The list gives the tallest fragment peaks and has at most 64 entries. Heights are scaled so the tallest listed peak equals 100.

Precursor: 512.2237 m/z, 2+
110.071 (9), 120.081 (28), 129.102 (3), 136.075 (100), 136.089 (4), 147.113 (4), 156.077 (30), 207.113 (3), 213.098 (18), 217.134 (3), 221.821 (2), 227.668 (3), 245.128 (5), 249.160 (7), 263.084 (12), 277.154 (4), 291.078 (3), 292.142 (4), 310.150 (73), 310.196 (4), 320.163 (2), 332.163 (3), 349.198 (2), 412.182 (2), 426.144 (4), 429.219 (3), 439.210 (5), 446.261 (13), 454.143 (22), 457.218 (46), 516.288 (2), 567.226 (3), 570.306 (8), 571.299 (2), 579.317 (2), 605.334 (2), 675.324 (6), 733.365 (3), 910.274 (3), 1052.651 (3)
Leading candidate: C(+39.99)FYLFPGH
Match confidence: leaning, 75%
Measured neutral mass: 1022.433 Da
Peak annotations:
110.071 (9) [Imm-H], 120.081 (28) [Imm-F], 129.102 (3) [unknown], 136.075 (100) [Imm-Y], 136.089 (4) [unknown], 147.113 (4) [unknown], 156.077 (30) [y_1], 207.113 (3) [unknown], 213.098 (18) [y_2], 217.134 (3) [int FP-28], 221.821 (2) [unknown], 227.668 (3) [unknown], 245.128 (5) [int FP], 249.160 (7) [int YL-28], 263.084 (12) [a_2], 277.154 (4) [int YL], 291.078 (3) [b_2], 292.142 (4) [y_3-18], 310.150 (73) [y_3], 310.196 (4) [unknown], 320.163 (2) [unknown], 332.163 (3) [unknown], 349.198 (2) [unknown], 412.182 (2) [unknown], 426.144 (4) [a_3], 429.219 (3) [unknown], 439.210 (5) [y_4-18], 446.261 (13) [unknown], 454.143 (22) [b_3], 457.218 (46) [y_4], 516.288 (2) [unknown], 567.226 (3) [b_4], 570.306 (8) [y_5], 571.299 (2) [unknown], 579.317 (2) [unknown], 605.334 (2) [unknown], 675.324 (6) [unknown], 733.365 (3) [y_6], 910.274 (3) [unknown], 1052.651 (3) [unknown]

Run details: Source organism: Homo sapiens. Digest: trypsin. The mass spectrometer used was Orbitrap Exploris 480, with HCD as the fragmentation method.